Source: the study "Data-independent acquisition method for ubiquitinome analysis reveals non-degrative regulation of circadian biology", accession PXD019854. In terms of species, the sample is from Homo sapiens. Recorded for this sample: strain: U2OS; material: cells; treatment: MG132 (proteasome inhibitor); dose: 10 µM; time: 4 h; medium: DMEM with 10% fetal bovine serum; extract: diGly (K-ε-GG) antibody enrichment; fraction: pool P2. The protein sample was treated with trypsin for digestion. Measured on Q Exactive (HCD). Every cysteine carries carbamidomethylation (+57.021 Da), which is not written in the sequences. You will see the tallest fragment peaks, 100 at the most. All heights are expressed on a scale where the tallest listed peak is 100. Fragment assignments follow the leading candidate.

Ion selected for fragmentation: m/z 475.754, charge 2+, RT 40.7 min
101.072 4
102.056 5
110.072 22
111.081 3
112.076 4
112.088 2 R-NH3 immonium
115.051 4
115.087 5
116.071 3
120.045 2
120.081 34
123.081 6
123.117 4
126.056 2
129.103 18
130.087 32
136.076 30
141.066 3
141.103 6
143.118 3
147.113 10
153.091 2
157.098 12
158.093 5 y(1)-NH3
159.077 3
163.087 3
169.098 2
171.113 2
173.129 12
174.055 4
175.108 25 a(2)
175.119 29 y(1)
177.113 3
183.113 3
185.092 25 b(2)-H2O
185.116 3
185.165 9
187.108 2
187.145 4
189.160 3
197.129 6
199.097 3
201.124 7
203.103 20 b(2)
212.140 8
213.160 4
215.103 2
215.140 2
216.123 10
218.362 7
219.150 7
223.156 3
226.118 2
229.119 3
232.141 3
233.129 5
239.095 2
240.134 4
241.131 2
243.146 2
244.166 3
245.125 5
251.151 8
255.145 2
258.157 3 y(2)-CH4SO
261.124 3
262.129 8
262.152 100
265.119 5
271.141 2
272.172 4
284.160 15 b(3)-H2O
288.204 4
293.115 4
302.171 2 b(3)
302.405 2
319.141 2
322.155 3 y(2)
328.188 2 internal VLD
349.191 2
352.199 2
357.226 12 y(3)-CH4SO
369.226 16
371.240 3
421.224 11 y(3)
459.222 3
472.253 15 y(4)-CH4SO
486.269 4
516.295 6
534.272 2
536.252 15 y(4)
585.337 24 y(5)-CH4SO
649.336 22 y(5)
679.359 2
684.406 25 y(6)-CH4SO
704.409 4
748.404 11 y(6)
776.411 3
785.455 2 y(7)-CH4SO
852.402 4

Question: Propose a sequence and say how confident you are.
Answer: TTVLDVM[Oxidation]R
Reliability: 0.99

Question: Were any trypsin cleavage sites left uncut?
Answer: Missed sites: 0.

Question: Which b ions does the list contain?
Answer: b2 and b3.

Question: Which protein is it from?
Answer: Tubulin gamma-2 chain (TUBG2, Q9NRH3), residues 288 to 295 (other genes whose proteins hold it: 1).

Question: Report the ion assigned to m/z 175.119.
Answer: m/z 175.119 = y(1); the last residue (R), charge 1+.